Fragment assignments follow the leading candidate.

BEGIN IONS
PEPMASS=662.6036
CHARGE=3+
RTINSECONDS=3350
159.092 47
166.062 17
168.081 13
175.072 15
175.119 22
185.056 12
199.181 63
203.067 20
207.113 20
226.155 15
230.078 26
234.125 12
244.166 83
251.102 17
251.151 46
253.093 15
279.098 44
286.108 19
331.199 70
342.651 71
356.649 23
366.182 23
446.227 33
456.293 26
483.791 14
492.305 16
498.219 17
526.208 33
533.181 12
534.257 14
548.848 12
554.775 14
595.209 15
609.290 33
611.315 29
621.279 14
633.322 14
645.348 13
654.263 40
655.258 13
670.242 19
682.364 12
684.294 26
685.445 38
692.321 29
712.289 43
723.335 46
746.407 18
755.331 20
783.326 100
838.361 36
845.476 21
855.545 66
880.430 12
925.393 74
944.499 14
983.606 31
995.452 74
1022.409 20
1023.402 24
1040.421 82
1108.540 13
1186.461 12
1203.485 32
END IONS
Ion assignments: 244.166 is y2, 331.199 is y3, 446.227 is y4, 609.290 is y5, 723.335 is y6, 838.361 is y7, 925.393 is y8, 1040.421 is y9, 1203.485 is y10, 251.151 is b2, 366.182 is b3, 526.208 is b4, 712.289 is b5, 356.649 is b5++, 783.326 is b6, 226.155 is y2-H2O, 1022.409 is y9-H2O, 1023.402 is y9-NH3, 1186.461 is y10-NH3, 684.294 is a5, 755.331 is a6, 175.072 is internal DS-CO, 185.056 is internal DS-H2O, 203.067 is internal DS, 230.078 is internal DN, 251.102 is internal YD-CO, 253.093 is internal HD, 279.098 is internal YD, 533.181 is internal DC(cam)WA, 159.092 is immonium W
Rank 1: IHDC(cam)WAYDSDNYDSPK
Match probability: 99%
Calculated mass: 1984.7898 Da
Matched intensity: 56%
Bonds covered: 13 of 15
Residues whose order the peaks leave open: I1-H2, P15-K16

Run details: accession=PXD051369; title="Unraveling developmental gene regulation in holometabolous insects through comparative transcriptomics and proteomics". The material is from Bombyx mori. The sample: material: whole animal; time: pupa, day 3 post-pupation; stage: pupa. The enzyme used for digestion was trypsin. Run on Orbitrap Exploris 480, fragmented with HCD.